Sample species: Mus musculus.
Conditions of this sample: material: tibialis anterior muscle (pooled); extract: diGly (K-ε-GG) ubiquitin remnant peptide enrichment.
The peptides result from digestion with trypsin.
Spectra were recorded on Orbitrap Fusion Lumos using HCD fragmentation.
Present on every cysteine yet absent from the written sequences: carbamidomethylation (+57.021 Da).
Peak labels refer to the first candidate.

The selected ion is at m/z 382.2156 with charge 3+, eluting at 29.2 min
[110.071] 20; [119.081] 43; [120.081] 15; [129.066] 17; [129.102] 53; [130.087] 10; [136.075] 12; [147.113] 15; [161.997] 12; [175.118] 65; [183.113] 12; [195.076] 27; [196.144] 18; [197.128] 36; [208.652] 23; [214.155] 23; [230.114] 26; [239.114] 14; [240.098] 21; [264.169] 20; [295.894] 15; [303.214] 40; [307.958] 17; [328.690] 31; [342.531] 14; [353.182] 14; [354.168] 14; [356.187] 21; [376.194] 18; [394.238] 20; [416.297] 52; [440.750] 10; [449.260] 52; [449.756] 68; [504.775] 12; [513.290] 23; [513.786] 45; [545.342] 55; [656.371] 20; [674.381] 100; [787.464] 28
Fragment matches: 674.381: y5; 449.756: y7-NH3(2+); 175.118: y1; 545.342: y4; 416.297: y3; 449.260: y7-H2O(2+); 513.786: y8-NH3(2+); 303.214: y2; 328.690: y5-H2O(2+); 787.464: y6; 230.114: b2; 208.652: y3(2+); 513.290: y8-H2O(2+); 394.238: y6(2+); 656.371: y5-H2O; 264.169: y4-H2O(2+)
Top hit: TQQIEELKR
ID confidence: 50%
Not ruled out: TQQLEELKR (confidence 50%)
Mass alone cannot separate the I and L versions.
Observed mass: 1143.625 Da